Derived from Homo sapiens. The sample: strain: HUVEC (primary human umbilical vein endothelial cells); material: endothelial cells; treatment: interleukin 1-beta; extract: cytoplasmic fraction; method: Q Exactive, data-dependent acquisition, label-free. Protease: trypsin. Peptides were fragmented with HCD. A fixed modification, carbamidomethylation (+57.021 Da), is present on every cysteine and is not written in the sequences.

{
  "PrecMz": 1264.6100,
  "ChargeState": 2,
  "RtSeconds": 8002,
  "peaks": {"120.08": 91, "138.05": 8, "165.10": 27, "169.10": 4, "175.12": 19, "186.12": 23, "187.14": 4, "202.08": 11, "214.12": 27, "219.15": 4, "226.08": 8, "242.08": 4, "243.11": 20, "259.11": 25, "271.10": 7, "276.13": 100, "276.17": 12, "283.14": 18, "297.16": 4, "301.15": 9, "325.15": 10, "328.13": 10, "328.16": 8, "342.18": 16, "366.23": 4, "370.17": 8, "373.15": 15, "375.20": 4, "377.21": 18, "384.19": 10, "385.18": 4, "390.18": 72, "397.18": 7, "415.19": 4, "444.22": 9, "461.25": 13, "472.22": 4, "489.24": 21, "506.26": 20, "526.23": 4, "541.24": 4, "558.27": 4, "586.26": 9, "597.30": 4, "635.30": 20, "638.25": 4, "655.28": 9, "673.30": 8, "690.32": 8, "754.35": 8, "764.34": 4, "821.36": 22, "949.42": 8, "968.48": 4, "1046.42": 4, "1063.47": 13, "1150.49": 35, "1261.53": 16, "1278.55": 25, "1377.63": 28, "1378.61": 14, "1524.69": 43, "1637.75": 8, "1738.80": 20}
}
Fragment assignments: 175.12 y1 | 276.17 y2 | 377.21 y3 | 506.26 y4 | 635.30 y5 | 764.34 y6 | 821.36 y7 | 949.42 y8 | 1063.47 y9 | 1150.49 y10 | 1278.55 y11 | 1377.63 y12 | 1524.69 y13 | 1637.75 y14 | 276.13 b2 | 390.18 b3 | 489.24 b4 | 690.32 b6 | 1261.53 y11-NH3 | 259.11 b2-NH3 | 373.15 b3-NH3 | 472.22 b4-NH3 | 586.26 b5-NH3 | 673.30 b6-NH3 | 461.25 a4 | 186.12 internal NV-CO | 202.08 internal NS | 214.12 internal NV | 243.11 internal QN | 283.14 internal VNS-H2O | 301.15 internal VNS | 328.16 internal NVN | 342.18 internal QNV | 375.20 internal FVQ | 415.19 internal NVNS | 120.08 F immonium
Likeliest peptide: FQNVNSVTIFVQSNQGEEETTR with an M+1 precursor [90%]
PTMs: none
Formula: C107H167N31O40
Calculated mass: 2526.1987 Da
Share of listed intensity explained: 79%
Backbone bonds with an ion: 18 of 21
Protein match: Thioredoxin-like protein 1 (TXNL1, O43396)
Location: 238-259
Order not fixed by the main ion series: F1-Q2, N5-S6, V7-T8